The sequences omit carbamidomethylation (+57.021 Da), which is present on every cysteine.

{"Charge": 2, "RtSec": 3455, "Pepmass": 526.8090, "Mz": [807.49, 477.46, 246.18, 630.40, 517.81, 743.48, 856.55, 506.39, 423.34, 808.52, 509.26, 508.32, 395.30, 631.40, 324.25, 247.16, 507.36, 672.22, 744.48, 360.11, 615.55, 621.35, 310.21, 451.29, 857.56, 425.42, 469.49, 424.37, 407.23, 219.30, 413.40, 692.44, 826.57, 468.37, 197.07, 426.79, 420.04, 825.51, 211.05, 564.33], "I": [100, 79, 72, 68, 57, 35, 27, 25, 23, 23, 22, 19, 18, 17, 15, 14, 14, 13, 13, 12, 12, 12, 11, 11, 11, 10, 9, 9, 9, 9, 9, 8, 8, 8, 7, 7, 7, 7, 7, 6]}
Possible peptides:
* VPLLTPADAR	0.99
Molecular formula: C47H81N13O14 | Monoisotopic mass: 1051.6026 Da | Precursor mass error: +0.8 ppm | Intensity explained: 74% | Bonds covered: 7 of 9 | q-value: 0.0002 | Protein: Phosphoglucomutase/phosphomannomutase (MXAN_5717, Q1D0G8) | Residues: 190-199 | Organism: Myxococcus xanthus | Measured neutral mass: 1051.603 Da | Order not shown by the fragments: T5-P6, A9-R10
Matched peaks:
246.18 y2 +AR
630.40 y6
743.48 y7 +L
856.55 y8 +L
477.46 y9^2 +P
197.07 b2 +VP
310.21 b3 +L
423.34 b4 +L
621.35 b6 +TP
692.44 b7 +A
807.49 b8 +D
468.37 y9-18^2
506.39 b5-18
395.30 a4
517.81 prec-18^2
424.37 b4+i
631.40 y6+i
744.48 y7+i
808.52 b8+i
857.56 y8+i

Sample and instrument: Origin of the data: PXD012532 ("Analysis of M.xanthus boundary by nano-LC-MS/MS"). Material from Myxococcus xanthus DK 1622 was analysed. Experimental condition: strain: DK1622; material: colony cells from interaction zone; medium: CTT agar (1.5%); pairing: wild type with wild type (non-boundary); genotype: wild type. The peptides come from proteins digested with trypsin. Instrument = LTQ Orbitrap Velos; fragmentation = CID. The fragment scans are low resolution (about ±0.5 m/z).